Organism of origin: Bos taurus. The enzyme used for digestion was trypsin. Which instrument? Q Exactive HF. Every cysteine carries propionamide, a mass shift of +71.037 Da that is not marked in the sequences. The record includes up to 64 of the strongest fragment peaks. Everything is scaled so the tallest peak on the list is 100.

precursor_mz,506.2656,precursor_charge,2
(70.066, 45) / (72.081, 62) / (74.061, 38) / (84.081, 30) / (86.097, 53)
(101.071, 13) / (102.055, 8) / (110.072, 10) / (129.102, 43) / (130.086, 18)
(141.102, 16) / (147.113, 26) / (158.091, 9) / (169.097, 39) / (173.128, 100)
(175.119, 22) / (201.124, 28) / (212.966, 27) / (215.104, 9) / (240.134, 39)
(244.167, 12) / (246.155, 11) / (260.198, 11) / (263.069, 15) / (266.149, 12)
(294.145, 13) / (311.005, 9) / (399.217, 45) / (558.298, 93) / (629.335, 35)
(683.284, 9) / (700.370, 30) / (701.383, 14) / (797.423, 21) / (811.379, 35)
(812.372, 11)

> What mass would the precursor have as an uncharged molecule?
1010.517 Da, which is the difference m/z − 1.00728 multiplied by 2.

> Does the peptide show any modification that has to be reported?
Yes. On the peptide: acetylation on the N-terminus.

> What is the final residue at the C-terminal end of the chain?
It is arginine (R).

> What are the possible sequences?
[Acetyl]-ATPAAPTGGAR
Estimated probability: 99%

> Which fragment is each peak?
Imm-P: 70.066
Imm-T: 74.061
y1-NH3: 158.091
y1: 175.119
b2: 215.104
int(PAA): 240.134
y2: 246.155
b3-H2O: 294.145
y9++: 399.217
y6: 558.298
y7: 629.335
y8: 700.370
y9: 797.423

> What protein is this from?
Protein YIPF3 (YIPF3, Q0VC12), residues 2 to 12.